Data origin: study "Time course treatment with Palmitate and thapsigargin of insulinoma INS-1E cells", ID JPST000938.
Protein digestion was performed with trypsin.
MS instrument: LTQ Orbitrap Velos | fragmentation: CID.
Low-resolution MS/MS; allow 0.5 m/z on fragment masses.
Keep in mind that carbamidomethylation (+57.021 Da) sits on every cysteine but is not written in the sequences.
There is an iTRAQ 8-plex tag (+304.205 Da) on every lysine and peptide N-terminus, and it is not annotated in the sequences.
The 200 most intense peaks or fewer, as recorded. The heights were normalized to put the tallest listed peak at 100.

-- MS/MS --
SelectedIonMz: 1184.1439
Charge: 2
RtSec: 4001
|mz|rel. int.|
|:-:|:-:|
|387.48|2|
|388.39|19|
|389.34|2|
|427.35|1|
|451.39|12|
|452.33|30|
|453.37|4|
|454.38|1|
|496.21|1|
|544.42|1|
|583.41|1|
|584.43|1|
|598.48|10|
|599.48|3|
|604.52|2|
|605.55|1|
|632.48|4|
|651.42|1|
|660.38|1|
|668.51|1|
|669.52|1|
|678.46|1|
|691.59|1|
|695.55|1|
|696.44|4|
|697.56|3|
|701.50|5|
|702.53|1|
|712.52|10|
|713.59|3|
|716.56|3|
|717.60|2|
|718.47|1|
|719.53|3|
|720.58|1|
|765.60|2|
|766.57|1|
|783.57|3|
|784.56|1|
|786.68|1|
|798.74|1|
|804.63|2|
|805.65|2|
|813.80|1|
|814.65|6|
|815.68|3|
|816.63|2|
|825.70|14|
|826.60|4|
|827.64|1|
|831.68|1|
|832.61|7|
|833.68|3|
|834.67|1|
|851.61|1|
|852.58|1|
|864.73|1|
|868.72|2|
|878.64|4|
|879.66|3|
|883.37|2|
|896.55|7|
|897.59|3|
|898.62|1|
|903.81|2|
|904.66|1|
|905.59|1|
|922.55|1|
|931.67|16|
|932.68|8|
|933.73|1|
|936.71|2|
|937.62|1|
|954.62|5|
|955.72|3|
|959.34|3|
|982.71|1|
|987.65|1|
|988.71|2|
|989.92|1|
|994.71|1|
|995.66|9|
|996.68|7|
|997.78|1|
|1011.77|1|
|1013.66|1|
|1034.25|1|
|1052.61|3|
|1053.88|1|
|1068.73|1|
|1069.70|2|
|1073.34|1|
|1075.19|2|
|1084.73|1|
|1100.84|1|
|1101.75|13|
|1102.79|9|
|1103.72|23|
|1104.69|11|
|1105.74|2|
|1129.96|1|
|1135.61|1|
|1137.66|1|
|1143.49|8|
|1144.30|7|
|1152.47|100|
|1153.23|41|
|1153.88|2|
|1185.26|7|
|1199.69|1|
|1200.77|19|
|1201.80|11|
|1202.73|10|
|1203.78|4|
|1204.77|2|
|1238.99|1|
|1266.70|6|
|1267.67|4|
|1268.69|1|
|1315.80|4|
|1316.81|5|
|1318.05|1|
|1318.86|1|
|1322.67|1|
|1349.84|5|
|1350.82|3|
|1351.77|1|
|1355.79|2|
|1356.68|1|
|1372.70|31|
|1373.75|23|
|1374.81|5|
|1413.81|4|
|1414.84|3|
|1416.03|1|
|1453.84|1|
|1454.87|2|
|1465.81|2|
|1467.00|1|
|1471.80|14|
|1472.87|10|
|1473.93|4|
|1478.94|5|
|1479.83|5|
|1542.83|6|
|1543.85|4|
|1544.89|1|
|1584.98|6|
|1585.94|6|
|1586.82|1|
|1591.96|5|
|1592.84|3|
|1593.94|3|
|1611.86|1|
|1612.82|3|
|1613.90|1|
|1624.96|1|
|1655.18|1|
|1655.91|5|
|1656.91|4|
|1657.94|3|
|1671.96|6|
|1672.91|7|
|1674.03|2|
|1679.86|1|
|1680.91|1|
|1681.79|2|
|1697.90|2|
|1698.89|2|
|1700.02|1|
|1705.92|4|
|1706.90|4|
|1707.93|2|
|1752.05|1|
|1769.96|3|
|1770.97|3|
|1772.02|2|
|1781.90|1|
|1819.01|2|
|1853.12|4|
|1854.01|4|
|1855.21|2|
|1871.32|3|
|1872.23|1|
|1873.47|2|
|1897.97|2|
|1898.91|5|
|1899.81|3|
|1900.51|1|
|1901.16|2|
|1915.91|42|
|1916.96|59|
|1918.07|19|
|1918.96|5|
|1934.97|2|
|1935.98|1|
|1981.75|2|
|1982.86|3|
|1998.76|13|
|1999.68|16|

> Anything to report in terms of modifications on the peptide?
The answer is yes: oxidation on M1.

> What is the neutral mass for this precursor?
2366.273 Da. Working: subtract the proton mass 1.00728 from the m/z, then multiply by 2.

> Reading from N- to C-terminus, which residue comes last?
The residue is lysine (K).

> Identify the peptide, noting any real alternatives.
M(+15.99)PFSLVGDVFELNFK
How sure: firm
Competing matches: nothing close

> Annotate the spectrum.
b_14+: 1916.96
y_14+: 1915.91
y_9+: 1372.70
b_1+: 452.33
y_9+ iso1: 1373.75
b_14+ iso1: 1918.07
y_7+: 1200.77
y_10+: 1471.80
y_4+: 825.70
y_6+: 1101.75
y_1+: 451.39
y_7+ iso1: 1201.80
y_3+: 712.52
y_10+ iso1: 1472.87
y_2+: 598.48
y_6+ iso1: 1102.79
b_6+: 995.66
b_5+: 896.55
b_6+ iso1: 996.68
y_12+ iso1: 1672.91
b_9+: 1266.70
y_11+: 1584.98
y_11+ iso1: 1585.94
y_12+: 1671.96
b_11+: 1542.83
b_12+: 1655.91
y_5+: 954.62
b_1+ iso1: 453.37
b_9+ iso1: 1267.67
b_3+: 696.44
y_4+ iso1: 826.60
b_12+ iso1: 1656.91
b_5-H2O+: 878.64
y_8+: 1315.80
b_10+: 1413.81
b_11+ iso1: 1543.85
y_3+ iso1: 713.59
b_5+ iso1: 897.59
b_13+: 1769.96
y_5+ iso1: 955.72
b_4+: 783.57
y_2+ iso1: 599.48
b_7+: 1052.61
b_5-H2O+ iso1: 879.66
b_10+ iso1: 1414.84
b_13+ iso1: 1770.97
y_9-NH3+: 1355.79
b_4+ iso1: 784.56
y_9-NH3+ iso1: 1356.68